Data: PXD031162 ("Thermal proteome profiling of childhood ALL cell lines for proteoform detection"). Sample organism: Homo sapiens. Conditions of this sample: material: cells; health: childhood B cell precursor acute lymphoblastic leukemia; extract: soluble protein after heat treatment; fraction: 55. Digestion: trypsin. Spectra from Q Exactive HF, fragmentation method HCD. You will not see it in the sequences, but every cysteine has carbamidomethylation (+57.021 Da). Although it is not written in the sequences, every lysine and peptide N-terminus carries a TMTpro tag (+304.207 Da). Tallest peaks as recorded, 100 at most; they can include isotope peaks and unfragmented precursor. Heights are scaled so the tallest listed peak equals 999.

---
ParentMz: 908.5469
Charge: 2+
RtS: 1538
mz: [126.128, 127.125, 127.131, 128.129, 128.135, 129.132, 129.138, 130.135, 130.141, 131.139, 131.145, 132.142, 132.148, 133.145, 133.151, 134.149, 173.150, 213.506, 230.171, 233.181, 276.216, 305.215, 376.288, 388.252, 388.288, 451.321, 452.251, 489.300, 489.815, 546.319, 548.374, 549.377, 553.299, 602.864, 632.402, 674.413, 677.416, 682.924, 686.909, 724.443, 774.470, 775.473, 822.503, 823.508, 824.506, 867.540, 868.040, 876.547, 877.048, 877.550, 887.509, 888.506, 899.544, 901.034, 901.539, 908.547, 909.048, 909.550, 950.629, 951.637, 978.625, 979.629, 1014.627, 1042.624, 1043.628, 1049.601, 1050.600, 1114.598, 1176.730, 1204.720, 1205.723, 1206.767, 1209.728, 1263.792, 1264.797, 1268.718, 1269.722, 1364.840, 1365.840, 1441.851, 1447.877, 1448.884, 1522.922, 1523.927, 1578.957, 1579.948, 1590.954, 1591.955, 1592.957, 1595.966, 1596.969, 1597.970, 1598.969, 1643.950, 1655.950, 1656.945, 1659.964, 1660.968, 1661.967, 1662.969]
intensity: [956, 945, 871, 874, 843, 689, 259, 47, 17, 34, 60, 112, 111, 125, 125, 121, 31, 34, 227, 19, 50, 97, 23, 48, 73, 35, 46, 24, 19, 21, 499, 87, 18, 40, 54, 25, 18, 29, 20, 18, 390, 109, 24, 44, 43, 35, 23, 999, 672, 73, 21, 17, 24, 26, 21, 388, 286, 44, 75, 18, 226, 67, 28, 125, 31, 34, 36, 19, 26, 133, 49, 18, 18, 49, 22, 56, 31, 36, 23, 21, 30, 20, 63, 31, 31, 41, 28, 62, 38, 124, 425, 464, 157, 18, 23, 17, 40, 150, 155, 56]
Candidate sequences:
- M(+15.99)TGKPEPK (confidence 0.99)
Modified residues: oxidation on M1
Formula: C62[13C]21H141N13[15N]6O22S
Mass error: +2.6 ppm
Protein match: 5'-nucleotidase domain-containing protein 1 (NT5DC1, Q5TFE4)
Neutral mass: 1815.079 Da
Order not fixed by the main ion series: none
Fragment assignments:
- reporter ion, 126.128
- reporter ion, 127.125
- reporter ion, 127.131
- reporter ion, 128.129
- reporter ion, 128.135
- reporter ion, 129.132
- reporter ion, 129.138
- reporter ion, 130.135
- reporter ion, 130.141
- reporter ion, 131.139
- reporter ion, 131.145
- reporter ion, 132.142
- reporter ion, 132.148
- reporter ion, 133.145
- reporter ion, 133.151
- reporter ion, 134.149
- whole tag, 305.215
- y1, 451.321
- b1, 452.251
- b2-CH4SO, 489.300
- b3-CH4SO, 546.319
- y2, 548.374
- y2 M+1, 549.377
- b2, 553.299
- y6++, 632.402
- y7-NH3++, 674.413
- y3, 677.416
- y7++, 682.924
- y4, 774.470
- y4 M+1, 775.473
- parent-CH4SO++, 876.547
- parent-CH4SO++ M+1, 877.048
- parent-CH4SO++ M+2, 877.550
- parent-H2O++, 899.544
- parent++, 908.547
- parent++ M+1, 909.048
- parent++ M+2, 909.550
- b4-CH4SO, 978.625
- b4-CH4SO M+1, 979.629
- a4, 1014.627
- b4, 1042.624
- b4 M+1, 1043.628
- b6-CH4SO, 1204.720
- b6-CH4SO M+1, 1205.723
- y5, 1206.767
- y6, 1263.792
- y6 M+1, 1264.797
- b6, 1268.718
- b6 M+1, 1269.722
- y7, 1364.840
- y7 M+1, 1365.840